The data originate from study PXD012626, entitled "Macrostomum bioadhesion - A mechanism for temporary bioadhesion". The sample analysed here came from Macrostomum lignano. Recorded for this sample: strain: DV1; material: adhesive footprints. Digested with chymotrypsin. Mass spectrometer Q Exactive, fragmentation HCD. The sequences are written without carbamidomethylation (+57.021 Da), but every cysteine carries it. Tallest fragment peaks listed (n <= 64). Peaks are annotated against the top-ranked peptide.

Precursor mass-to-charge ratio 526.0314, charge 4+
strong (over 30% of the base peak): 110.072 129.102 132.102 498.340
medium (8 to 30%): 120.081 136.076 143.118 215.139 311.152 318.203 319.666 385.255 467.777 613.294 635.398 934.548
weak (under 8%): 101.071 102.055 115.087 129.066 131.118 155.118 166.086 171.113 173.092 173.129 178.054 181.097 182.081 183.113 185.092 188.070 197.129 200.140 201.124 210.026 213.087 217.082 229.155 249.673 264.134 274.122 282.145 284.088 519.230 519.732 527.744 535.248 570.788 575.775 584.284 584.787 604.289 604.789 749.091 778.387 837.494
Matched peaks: y1 +L 132.102 | y4 +PIR 498.340 | y4++ 249.673 | y5 +H 635.398 | y5++ 318.203 | y7 +TT 837.494 | y8 +P 934.548 | y8++ 467.777 | b2 +KA 200.140 | b6++ 319.666 | b10++ 527.744 | b11++ +L 584.284 | b2-NH3 183.113 | b6-NH3++ 311.152 | b10-NH3++ 519.230 | b11-NH3++ 575.775 | internal AT 173.092 | internal ES 217.082 | imm(E) 102.055 | imm(H) 110.072 | b10-NH3++ isotope 519.732 | b11++ isotope 584.787
Interpretation: KAATEHAESELPTTHPIRL (confidence 0.90)
Mods: none; Molecular formula: C91H149N27O30; Precursor error: +0.1 ppm; Stretches of unproven order: K1-A2, A3-H6, A7-E10, P16-R18